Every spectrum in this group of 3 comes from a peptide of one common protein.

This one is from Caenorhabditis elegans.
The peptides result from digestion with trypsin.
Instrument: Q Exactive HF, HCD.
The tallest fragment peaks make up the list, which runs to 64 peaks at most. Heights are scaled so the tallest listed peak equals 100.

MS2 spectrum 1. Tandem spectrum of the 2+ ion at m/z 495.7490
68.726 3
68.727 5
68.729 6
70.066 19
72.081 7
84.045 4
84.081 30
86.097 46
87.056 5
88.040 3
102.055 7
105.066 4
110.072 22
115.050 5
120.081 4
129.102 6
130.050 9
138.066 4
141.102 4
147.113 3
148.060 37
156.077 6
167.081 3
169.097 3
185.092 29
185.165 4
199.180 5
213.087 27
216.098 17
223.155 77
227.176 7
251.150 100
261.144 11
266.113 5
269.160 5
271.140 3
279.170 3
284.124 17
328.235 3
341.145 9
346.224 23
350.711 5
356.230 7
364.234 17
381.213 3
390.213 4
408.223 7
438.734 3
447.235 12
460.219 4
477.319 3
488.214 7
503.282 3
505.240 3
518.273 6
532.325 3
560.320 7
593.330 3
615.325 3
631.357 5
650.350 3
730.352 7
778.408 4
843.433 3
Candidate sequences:
* DPAGFK(gg)IE (prob. 99%)
Annotated peaks:
immonium L/I	86.097
y1	148.060
a2	185.092
b2	213.087
immonium P	70.066
b3	284.124
int(GFK(gg))	447.235
y2	261.144
b4	341.145
y1-18	130.050
b5	488.214
b6	730.352
int(GFK(gg)I)	560.320
immonium E	102.055
int(AGFK(gg))	518.273
b3-18	266.113
a5	460.219
immonium F	120.081
immonium E-18	84.045
y6	778.408
y3	503.282
b7	843.433
int(PAGFK(gg))	615.325
y4	650.350
a1	88.040

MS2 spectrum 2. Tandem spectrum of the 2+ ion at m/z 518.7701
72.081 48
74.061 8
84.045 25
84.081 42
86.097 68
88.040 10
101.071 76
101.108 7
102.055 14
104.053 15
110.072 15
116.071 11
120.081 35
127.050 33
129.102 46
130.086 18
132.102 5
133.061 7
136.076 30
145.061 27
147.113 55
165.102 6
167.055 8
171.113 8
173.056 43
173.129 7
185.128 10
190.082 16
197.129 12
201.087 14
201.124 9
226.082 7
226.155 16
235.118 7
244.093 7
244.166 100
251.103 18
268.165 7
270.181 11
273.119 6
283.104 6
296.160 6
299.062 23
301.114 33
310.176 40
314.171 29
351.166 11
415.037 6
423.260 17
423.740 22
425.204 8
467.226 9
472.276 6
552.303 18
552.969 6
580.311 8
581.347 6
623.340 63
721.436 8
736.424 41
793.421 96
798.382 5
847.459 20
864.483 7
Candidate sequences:
* GDQLAELYK (prob. 99%)
Annotated peaks:
immonium Q	101.071
immonium L/I	86.097
y5	623.340
y1	147.113
y1-18	129.102
b2	173.056
immonium K-17	84.081
y6	736.424
y2	310.176
b3	301.114
immonium Y	136.076
int(LAE)	314.171
a2	145.061
immonium E-18	84.045
y7-18^2	423.740
y7-17	847.459
y4	552.303
y1-17	130.086
y3	423.260
immonium E	102.055
immonium D	88.040
b5-18	467.226
y7	864.483
immonium K	101.108
a3	273.119
b3-18	283.104
int(LAE-18)	296.160

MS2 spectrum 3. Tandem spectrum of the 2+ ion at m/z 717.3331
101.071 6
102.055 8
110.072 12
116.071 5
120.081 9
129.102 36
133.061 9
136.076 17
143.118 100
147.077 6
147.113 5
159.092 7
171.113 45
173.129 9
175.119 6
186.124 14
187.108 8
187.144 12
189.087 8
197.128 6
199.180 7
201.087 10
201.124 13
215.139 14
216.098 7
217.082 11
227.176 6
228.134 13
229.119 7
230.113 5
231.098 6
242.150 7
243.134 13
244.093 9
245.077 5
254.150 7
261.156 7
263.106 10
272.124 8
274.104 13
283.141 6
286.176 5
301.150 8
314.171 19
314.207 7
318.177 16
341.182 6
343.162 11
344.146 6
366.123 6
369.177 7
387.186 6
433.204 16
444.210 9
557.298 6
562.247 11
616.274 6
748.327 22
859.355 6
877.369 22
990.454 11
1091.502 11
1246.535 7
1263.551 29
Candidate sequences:
* AVGDTIEWEDGKN (prob. 99%)
Annotated peaks:
a2	143.118
b2	171.113
y11	1263.551
y6	748.327
y7	877.369
y3	318.177
y4	433.204
int(GK)	186.124
int(TI)	215.139
b3	228.134
int(IE)	243.134
int(GDT)	274.104
int(TI-28)	187.144
b4	343.162
y9	1091.502
y5	562.247
int(DT)	217.082
y8	990.454
y1	133.061
b5	444.210
immonium E	102.055
int(VGD)	272.124
y3-17	301.150
int(DT-28)	189.087
immonium W	159.092
y2	261.156
y11-17	1246.535
int(TI-18)	197.128
int(GDTI)	387.186
b6	557.298
y7-18	859.355
int(ED)	245.077

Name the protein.
Nucleosome assembly protein 1-like 1 (nap-1, Q19007).

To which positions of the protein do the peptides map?
GDQLAELYK (94-102), DPAGFKIE (152-159), AVGDTIEWEDGKN (199-211).

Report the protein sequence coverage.
A total of 30 of 316 residues (9%).